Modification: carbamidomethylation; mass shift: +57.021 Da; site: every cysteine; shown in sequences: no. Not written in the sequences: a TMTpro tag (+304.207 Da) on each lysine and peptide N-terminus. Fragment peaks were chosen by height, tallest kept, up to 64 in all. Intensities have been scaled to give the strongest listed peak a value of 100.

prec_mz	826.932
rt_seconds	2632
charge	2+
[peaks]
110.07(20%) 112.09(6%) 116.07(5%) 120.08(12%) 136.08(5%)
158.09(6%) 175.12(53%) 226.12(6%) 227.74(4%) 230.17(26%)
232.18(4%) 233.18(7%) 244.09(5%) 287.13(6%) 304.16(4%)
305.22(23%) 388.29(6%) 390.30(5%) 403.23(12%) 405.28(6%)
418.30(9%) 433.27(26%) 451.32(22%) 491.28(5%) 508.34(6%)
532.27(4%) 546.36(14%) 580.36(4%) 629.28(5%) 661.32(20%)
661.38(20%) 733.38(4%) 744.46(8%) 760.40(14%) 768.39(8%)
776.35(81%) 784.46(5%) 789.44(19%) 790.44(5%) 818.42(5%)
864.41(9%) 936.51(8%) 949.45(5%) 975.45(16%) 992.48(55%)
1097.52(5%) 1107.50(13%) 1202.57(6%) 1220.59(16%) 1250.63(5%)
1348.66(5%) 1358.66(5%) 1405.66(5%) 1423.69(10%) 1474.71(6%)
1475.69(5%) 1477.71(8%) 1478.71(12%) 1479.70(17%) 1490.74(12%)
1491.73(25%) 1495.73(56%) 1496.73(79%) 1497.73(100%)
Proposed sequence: QIDQFANEVER
Conf.: 99%
PTMs: only the fixed ones | Monoisotopic mass: 1651.8490 Da | Organism: Homo sapiens | Observed mass: 1651.849 Da | Residues whose order the peaks leave open: A6-N7
Peak assignments: 175.12 y1, 304.16 y2, 403.23 y3, 532.27 y4, 864.41 y7, 992.48 y8, 1107.50 y9, 1220.59 y10, 433.27 b1, 546.36 b2, 661.38 b3, 789.44 b4, 936.51 b5, 1250.63 b8, 158.09 y1-NH3, 287.13 y2-NH3, 629.28 y5-NH3, 975.45 y8-NH3, 1202.57 y10-H2O, 405.28 a1, 818.42 precursor-NH3++, 112.09 immonium R-NH3, 120.08 immonium F, 305.22 whole tag

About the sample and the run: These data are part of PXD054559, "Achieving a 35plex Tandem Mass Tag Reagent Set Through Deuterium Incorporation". Sampled organism(s): Homo sapiens. The protease used was trypsin. The data were collected using HCD fragmentation.